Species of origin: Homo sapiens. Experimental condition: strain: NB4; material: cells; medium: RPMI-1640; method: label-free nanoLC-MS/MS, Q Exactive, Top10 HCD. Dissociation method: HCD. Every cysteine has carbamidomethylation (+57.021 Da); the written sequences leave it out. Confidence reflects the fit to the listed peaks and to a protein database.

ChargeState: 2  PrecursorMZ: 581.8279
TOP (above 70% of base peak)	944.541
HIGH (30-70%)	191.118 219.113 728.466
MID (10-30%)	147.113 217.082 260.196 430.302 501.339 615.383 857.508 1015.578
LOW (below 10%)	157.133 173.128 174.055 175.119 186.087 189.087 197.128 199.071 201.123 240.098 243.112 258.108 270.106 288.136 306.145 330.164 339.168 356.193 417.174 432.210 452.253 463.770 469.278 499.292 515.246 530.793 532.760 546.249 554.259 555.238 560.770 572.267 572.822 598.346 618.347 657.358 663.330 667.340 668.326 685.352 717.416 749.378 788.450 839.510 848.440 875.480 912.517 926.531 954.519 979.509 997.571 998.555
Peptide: FASELNAGIIK (secure, 99%)
Formula: C53H87N13O16; Mass error: +1.6 ppm; Intensity explained: 76%; Backbone bonds with an ion: 9 of 10; From protein: Leucine--tRNA ligase, cytoplasmic (LARS1, Q9P2J5); Protein positions: 797-807; Organism: Homo sapiens; Stretches of unproven order: G8-I9
Peaks accounted for:
m/z 944.541: y9
m/z 191.118: a2
m/z 728.466: y7
m/z 219.113: b2
m/z 615.383: y6
m/z 1015.578: y10
m/z 857.508: y8
m/z 147.113: y1
m/z 430.302: y4
m/z 501.339: y5
m/z 217.082: int SE
m/z 260.196: y2
m/z 189.087: int SE-CO
m/z 356.193: int LNAG
m/z 306.145: b3
m/z 288.136: b3-H2O
m/z 926.531: y9-H2O
m/z 186.087: int NA
m/z 572.822: precursor-H2O++
m/z 417.174: b4-H2O
m/z 463.770: y9-H2O++
m/z 997.571: y10-H2O
m/z 199.071: int SE-H2O
m/z 499.292: y10-H2O++
m/z 330.164: int SEL
m/z 998.555: y10-NH3